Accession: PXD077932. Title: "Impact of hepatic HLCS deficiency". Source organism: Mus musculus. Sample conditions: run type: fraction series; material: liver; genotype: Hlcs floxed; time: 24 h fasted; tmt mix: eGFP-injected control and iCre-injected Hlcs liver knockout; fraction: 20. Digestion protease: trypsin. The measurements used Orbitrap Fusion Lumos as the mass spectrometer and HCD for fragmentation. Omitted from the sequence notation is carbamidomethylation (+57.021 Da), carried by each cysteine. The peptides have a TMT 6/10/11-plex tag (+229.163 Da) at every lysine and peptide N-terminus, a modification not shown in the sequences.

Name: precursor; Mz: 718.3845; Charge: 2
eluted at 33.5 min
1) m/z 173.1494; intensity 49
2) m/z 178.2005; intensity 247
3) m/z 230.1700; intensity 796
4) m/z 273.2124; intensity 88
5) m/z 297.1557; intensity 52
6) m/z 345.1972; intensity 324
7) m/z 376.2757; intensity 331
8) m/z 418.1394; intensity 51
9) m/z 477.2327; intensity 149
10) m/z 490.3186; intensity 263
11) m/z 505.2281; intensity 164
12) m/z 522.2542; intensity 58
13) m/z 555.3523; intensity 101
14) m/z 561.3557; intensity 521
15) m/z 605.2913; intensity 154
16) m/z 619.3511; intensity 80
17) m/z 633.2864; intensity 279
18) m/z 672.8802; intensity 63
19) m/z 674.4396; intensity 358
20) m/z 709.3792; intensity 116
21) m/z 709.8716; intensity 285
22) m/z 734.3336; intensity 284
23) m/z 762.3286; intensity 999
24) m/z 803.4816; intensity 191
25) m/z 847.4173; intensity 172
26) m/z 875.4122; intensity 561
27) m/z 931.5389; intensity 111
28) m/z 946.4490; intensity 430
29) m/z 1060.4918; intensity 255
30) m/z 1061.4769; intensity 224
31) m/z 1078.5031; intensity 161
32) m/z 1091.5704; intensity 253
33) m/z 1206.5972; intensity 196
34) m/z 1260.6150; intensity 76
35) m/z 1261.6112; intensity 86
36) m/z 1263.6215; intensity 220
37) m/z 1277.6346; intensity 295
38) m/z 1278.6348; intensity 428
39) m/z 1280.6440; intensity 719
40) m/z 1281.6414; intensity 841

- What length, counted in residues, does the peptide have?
  Residue count: 8.

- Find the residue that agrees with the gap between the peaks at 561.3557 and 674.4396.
  The gap amounts to 113.0839; the matching residue is leucine or isoleucine (L/I) at residue mass 113.0841.

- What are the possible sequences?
  DCQEIANK
Confidence in the match: near certain, 99%

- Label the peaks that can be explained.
  b4	762.33
whole tag	230.17
b5	875.41
y3	561.36
b6	946.45
y4	674.44
y1	376.28
b1	345.20
precursor-NH3++	709.87
a4	734.33
b3	633.29
y2	490.32
b7	1060.49
y7	1091.57
y5	803.48
a5	847.42
b2	505.23
a3	605.29
a2	477.23
precursor-H2O++	709.38
y6	931.54
int(CQE)	418.14

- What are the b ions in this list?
  b1, b2, b3, b4, b5, b6 and b7.